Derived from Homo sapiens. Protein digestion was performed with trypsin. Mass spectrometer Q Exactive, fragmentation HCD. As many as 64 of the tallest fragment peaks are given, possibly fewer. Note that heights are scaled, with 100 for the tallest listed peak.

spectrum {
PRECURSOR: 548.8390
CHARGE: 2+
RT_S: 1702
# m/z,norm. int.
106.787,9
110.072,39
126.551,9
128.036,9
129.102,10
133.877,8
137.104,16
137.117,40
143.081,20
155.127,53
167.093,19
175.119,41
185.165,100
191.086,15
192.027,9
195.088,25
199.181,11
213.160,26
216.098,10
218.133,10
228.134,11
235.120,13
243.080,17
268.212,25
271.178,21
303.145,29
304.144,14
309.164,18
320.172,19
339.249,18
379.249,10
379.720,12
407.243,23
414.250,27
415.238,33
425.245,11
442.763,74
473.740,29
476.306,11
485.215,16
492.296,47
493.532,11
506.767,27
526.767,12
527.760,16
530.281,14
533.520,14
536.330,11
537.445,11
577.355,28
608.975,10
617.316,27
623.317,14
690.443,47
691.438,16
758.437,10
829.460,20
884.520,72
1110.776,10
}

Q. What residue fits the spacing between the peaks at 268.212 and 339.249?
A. A difference of 71.037 is observed; it matches alanine (A), residue mass 71.037.

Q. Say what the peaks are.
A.
a2	185.165
y8++	442.763
y8	884.520
y1	155.127
y9++	492.296
y6	690.443
y1-H2O	137.117
imm(H)	110.072
b8++	415.238
y5	577.355
y7++	414.250
b2	213.160
y2	268.212
GH internal	195.088
b4	407.243
b8	829.460
GH-CO internal	167.093
y3	339.249
b7++	379.720
y4	476.306
a4	379.249
b7	758.437

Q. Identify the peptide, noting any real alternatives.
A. IVGHLTHALK(+8.01)
Estimated probability: 0.99